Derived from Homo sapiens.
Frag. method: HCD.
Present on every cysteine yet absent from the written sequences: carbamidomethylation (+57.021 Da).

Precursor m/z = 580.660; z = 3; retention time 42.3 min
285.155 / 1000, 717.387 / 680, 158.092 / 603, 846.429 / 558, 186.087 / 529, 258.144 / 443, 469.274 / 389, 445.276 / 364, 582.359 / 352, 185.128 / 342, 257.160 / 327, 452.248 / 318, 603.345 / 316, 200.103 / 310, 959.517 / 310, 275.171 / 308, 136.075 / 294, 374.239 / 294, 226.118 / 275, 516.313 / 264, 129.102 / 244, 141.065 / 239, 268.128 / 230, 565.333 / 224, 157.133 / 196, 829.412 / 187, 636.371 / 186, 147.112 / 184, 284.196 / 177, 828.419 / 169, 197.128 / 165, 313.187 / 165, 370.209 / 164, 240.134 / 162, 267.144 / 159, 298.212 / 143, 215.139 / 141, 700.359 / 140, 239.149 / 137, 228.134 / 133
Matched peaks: 147.112 is y1+, 275.171 is y2+, 374.239 is y3+, 445.276 is y4+, 516.313 is y5+, 603.345 is y6+, 717.387 is y7+, 846.429 is y8+, 959.517 is y9+, 186.087 is b2+, 285.155 is b3+, 469.274 is b5+, 582.359 is b6+, 129.102 is y1-H2O+, 258.144 is y2-NH3+, 700.359 is y7-NH3+, 828.419 is y8-H2O+, 267.144 is b3-H2O+, 268.128 is b3-NH3+, 452.248 is b5-NH3+, 565.333 is b6-NH3+, 636.371 is b7-NH3+, 158.092 is a2+, 257.160 is a3+, 157.133 is internal LA-CO, 185.128 is internal LA, 200.103 is internal AQ, 228.134 is internal VQ, 284.196 is internal AVL, 298.212 is internal LAL, 313.187 is internal LAQ, 370.209 is internal AAVQ
Assignment: NAVLALAQIENSAAVQK
P(correct): 99%
Not ruled out: none found
PTMs: none; Chemical formula: C75H130N22O25; Monoisotopic mass: 1738.9577 Da; Explained intensity: 86%; Cleavages seen: 13 of 16; Order not shown by the fragments: N1-A2, L4-A5, A7-Q8